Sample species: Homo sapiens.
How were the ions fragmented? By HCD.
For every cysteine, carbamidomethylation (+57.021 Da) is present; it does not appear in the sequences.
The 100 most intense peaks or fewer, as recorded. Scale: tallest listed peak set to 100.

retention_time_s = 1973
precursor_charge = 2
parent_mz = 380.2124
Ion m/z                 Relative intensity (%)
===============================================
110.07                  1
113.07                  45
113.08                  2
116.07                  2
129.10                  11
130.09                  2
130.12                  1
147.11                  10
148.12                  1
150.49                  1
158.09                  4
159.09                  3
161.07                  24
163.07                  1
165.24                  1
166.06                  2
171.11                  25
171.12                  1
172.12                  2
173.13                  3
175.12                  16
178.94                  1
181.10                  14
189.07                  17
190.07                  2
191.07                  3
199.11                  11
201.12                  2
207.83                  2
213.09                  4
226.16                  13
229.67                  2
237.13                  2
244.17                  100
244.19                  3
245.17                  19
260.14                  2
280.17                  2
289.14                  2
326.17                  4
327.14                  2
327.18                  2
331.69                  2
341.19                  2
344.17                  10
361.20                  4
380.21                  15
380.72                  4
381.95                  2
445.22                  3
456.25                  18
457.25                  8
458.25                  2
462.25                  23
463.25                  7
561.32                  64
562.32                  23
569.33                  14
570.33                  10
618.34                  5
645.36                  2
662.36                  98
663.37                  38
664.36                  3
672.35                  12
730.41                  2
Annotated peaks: 175.12 -> y1+ +R; 361.20 -> y2+ +W; 462.25 -> y3+ +T; 561.32 -> y4+ +V; 662.36 -> y5+ +T; 331.69 -> y5++; 199.11 -> b2+ +PT; 158.09 -> y1-NH3+; 344.17 -> y2-NH3+; 445.22 -> y3-NH3+; 181.10 -> b2-H2O+; 280.17 -> b3-H2O+; 171.11 -> a2+; 380.21 -> p++; 173.13 -> int TV-CO; 201.12 -> int TV; 159.09 -> imm(W); 172.12 -> a2+ isotope; 380.72 -> p++ isotope; 463.25 -> y3+ isotope; 562.32 -> y4+ isotope; 663.37 -> y5+ isotope; 664.36 -> y5+ 2nd isotope
Interpretation: PTVTWR
Reliability: 0.99
Molecular formula: C35H54N10O9
Calculated monoisotopic mass: 758.4075 Da
Bond coverage: 5 of 5
Observed mass: 758.410 Da
Residues whose order the peaks leave open: none